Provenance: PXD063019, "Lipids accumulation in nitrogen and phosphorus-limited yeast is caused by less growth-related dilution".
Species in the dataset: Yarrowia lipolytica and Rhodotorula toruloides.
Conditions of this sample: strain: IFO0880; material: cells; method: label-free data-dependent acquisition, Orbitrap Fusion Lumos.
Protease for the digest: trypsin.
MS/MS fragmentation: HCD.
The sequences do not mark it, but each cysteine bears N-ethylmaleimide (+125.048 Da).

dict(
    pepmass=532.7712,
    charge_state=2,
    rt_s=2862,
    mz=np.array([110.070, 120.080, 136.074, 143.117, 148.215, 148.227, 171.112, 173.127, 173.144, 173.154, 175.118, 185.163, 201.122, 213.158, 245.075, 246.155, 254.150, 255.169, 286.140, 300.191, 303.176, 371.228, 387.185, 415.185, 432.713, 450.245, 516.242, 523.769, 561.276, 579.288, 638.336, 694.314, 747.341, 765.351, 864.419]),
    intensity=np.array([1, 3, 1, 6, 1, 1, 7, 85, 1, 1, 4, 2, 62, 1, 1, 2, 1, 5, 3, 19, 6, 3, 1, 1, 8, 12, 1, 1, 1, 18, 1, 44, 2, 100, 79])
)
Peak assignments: 120.080 -> immonium F; 143.117 -> internal-VA-CO; 171.112 -> internal-VA; 173.127 -> a2; 175.118 -> y1; 185.163 -> internal-LV-CO; 201.122 -> b2; 213.158 -> internal-LV; 245.075 -> internal-DE; 246.155 -> y2; 286.140 -> internal-VAD; 300.191 -> b3; 303.176 -> y3; 371.228 -> b4; 432.713 -> y8²⁺; 450.245 -> y4; 523.769 -> precursor-H2O²⁺; 561.276 -> y5-H2O; 579.288 -> y5; 694.314 -> y6; 747.341 -> y7-H2O; 765.351 -> y7; 864.419 -> y8
Sequence: SLVADEFGAR, probability 99%
PTMs: none; Calculated mass: 1063.5298 Da; Mass error: -1.9 ppm; Share of listed intensity explained: 96%; Bond coverage: 8 of 9; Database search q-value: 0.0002; Neutral mass: 1063.528 Da; Termini: one end was not made by the enzyme